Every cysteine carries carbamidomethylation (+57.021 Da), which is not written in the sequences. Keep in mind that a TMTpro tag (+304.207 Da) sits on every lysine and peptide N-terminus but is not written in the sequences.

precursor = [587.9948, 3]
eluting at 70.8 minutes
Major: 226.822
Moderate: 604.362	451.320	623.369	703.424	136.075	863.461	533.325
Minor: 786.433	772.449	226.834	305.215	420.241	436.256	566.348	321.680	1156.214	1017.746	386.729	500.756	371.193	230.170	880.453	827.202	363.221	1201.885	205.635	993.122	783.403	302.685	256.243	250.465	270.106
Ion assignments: 451.320 -> y1 +K, 566.348 -> y2 +D, 623.369 -> y3 +G, 786.433 -> y4 +Y, 420.241 -> b1 +D, 533.325 -> b2 +L, 604.362 -> b3 +A, 703.424 -> b4 +V, 863.461 -> b5 +C, 136.075 -> immonium Y, 305.215 -> whole tag
Leading candidate: DLAVCIYGDK
Reliability: secure
Not ruled out: none
Mods: only the fixed ones | Formula: C66[13C]14H130N14[15N]4O23S | Calculated mass: 1760.9628 Da | Precursor error: -0.1 ppm | Explained intensity: 45% | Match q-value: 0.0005 | Source protein: Isocitrate dehydrogenase [NADP] (icdA, Q6MH39) | Position in protein: 374-383 | Taxon: Bdellovibrio bacteriovorus | Order not shown by the fragments: none

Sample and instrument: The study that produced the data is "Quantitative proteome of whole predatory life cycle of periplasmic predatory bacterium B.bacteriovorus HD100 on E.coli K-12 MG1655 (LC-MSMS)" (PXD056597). The sample was taken from Bdellovibrio bacteriovorus HD100. The digestion used trypsin. Instrument: Orbitrap Fusion Lumos.